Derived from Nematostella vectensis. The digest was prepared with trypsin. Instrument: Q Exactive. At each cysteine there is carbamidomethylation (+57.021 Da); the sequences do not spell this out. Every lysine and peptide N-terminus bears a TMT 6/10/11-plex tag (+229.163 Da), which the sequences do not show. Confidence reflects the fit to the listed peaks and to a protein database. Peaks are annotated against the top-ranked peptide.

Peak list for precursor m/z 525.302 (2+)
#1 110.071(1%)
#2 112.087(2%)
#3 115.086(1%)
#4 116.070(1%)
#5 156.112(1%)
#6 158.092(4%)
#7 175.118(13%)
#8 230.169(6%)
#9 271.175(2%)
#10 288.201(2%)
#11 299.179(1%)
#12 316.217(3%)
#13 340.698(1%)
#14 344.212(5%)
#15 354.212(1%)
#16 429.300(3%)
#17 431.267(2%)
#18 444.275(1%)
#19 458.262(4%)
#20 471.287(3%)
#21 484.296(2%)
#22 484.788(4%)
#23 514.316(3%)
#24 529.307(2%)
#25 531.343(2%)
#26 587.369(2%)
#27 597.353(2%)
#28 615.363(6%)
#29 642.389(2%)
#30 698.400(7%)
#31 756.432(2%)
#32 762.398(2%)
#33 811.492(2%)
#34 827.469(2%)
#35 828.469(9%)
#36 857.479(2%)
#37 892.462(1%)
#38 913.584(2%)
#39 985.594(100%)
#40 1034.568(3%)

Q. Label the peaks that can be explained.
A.
y1+: 175.118
y2+: 288.201
b1+: 344.212
b3+: 514.316
b4+: 615.363
b5+: 762.398
y1-NH3+: 158.092
y2-NH3+: 271.175
y5-CH4SO+: 529.307
y6-CH4SO+: 642.389
b4-H2O+: 597.353
b5-CH4SO+: 698.400
a1+: 316.217
a2+: 429.300
a4+: 587.369
Imm-R-NH3: 112.087
intact tag: 230.169

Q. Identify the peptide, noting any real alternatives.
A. {"NLGTM[+15.9949]LR": 0.98}